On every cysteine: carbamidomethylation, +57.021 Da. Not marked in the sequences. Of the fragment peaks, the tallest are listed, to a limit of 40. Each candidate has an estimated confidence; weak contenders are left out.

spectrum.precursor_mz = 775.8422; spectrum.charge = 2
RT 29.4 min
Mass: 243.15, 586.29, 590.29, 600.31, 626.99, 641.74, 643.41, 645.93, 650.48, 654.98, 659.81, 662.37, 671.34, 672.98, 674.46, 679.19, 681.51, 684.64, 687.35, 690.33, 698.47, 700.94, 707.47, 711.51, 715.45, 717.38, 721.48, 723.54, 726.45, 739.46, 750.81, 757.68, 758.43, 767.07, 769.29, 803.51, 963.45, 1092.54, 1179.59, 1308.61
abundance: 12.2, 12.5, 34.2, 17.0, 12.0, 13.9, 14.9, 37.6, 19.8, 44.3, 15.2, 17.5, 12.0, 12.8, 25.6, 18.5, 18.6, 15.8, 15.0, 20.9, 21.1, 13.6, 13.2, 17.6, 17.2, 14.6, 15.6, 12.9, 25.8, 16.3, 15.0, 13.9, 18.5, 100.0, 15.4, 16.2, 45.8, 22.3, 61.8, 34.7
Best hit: ELESECENEQKR [99%]
Mods: only the fixed ones; Elemental formula: C60H99N19O27S; Calculated monoisotopic mass: 1549.6679 Da; Matched intensity: 50%
Labelled peaks:
ion	m/z
b2+	243.15
y9++	590.29
y10-H2O++	645.93
y10++	654.98
y5+	674.46
y11++	711.51
prec-H2O++	767.07
y6+	803.51
y7+	963.45
y8+	1092.54
y9+	1179.59
y10+	1308.61

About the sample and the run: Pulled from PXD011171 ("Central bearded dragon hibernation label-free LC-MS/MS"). The sample was sourced from Pogona vitticeps. The peptides come from proteins digested with trypsin. Recorded on Orbitrap Fusion Lumos. The fragment scans are low resolution (about ±0.5 m/z).